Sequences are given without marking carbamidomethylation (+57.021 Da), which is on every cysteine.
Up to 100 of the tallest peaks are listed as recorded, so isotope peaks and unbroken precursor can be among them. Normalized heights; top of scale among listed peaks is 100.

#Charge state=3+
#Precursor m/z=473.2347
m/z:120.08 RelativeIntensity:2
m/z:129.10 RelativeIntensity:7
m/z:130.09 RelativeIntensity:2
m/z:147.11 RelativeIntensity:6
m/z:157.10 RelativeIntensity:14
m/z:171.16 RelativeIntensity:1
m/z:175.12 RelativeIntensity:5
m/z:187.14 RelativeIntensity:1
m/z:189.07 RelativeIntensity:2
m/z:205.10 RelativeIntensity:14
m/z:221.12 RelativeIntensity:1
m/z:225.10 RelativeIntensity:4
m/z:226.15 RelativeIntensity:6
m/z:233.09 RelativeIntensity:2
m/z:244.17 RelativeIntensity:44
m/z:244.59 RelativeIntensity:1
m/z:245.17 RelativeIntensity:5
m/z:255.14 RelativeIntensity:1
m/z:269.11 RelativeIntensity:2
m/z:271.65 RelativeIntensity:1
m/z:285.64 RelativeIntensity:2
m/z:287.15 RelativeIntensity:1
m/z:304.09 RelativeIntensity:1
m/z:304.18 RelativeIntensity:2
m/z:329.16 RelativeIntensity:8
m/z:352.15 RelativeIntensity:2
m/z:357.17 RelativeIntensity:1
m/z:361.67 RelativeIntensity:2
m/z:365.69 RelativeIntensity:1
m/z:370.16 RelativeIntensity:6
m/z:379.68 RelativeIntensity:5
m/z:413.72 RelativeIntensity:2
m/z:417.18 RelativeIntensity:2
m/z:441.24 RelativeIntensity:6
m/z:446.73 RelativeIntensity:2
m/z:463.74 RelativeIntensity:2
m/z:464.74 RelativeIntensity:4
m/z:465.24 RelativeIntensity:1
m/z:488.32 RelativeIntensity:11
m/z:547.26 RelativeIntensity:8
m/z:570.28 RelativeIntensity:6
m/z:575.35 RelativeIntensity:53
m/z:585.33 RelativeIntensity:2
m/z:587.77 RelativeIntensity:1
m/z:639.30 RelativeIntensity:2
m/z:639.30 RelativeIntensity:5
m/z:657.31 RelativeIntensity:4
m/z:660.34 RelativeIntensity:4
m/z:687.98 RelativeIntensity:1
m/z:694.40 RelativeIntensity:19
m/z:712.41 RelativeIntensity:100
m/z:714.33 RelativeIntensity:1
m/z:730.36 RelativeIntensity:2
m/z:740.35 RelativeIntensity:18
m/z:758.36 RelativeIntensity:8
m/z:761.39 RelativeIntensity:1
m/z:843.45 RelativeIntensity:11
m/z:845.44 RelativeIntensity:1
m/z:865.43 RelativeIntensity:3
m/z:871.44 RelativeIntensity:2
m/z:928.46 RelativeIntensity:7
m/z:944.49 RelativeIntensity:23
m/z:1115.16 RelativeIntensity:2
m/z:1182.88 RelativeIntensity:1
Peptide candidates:
1. FRHESTLGMDPK (prob. 0.99)
Chemical formula: C61H96N18O19S; Calculated monoisotopic mass: 1416.6820 Da; Precursor mass error: +0.2 ppm; Bonds covered: 9 of 11; Source protein: 60S ribosomal protein L29 (LOC113492046, A0A7E5VA14); Residues: 27-38; Species: Trichoplusia ni; Precursor neutral mass: 1416.682 Da; Order not fixed by the main ion series: F1-R2, M9-D10
Ions assigned: 244.17 = y2 | 740.35 = b6-H2O | 843.45 = a7 | 758.36 = b6 | 547.26 = y5 | 329.16 = b5++ | 928.46 = b8 | 129.10 = y1-H2O | 147.11 = y1 | 441.24 = b3 | 226.15 = y2-H2O | 570.28 = b4 | 379.68 = b6++ | 245.17 = y2 M+1 | 464.74 = b8++ | 657.31 = b5 | 660.34 = y6 | 120.08 = imm F | 285.64 = b4++ | 417.18 = LGMD internal | 871.44 = b7 | 130.09 = y1-NH3 | 639.30 = b5-H2O | 304.18 = b2 | 730.36 = a6 | 587.77 = b10++ | 304.09 = GMD internal | 221.12 = b3++ | 761.39 = y7 | 287.15 = b2-NH3

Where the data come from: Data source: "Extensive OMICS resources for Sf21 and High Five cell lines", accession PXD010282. Species in the dataset: Spodoptera frugiperda and Trichoplusia ni. Sample details: strain: High Five; material: cells; extract: tryptic peptides, high pH reversed-phase prefractionated; method: MaxQuant Andromeda peak list, HCD FTMS. Cleavage enzyme: trypsin. Charge deconvolution was applied to those fragments whose charge was readable.